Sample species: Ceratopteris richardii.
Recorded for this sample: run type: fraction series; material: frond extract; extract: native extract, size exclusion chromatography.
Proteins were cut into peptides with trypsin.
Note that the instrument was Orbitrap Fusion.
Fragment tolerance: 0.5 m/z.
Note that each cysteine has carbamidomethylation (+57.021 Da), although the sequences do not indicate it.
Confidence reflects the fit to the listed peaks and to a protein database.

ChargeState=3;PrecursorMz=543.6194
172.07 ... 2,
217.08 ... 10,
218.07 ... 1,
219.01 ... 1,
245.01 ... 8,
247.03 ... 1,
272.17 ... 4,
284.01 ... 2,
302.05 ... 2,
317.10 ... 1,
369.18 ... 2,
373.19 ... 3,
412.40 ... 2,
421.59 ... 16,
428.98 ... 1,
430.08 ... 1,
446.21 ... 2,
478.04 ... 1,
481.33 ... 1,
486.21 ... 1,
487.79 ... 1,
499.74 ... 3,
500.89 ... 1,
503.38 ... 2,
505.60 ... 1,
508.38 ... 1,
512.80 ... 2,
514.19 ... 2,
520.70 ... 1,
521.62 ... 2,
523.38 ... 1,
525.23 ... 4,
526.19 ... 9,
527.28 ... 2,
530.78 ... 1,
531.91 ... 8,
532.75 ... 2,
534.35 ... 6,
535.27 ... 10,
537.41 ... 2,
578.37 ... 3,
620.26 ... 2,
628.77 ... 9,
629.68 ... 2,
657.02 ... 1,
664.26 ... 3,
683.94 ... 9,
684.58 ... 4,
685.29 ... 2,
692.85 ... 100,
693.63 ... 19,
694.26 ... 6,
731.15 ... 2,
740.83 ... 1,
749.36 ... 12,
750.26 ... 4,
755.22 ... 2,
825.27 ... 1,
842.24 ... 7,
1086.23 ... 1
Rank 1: MLGATKPADSNPGTIR
Est. probability: 99%
Modified residues: none; Formula: C68H117N21O23S; Monoisotopic mass: 1627.8352 Da; Matched intensity: 61%; Cleavages seen: 6 of 15; Taxon: Ceratopteris richardii; Precursor neutral mass: 1627.836 Da
Identified fragments: a2 at 217.08 | b2 at 245.01 | y5++ at 272.17 | b3-H2O at 284.01 | b4 at 373.19 | y8-H2O++ or y8-NH3++ at 421.59 | y5-H2O at 525.23 | y5-NH3 at 526.19 | y5-NH3 iso1 at 527.28 | y11++ at 578.37 | y12++ at 628.77 | y13++ at 664.26 | y14-H2O++ at 683.94 | y14++ at 692.85 | y15++ at 749.36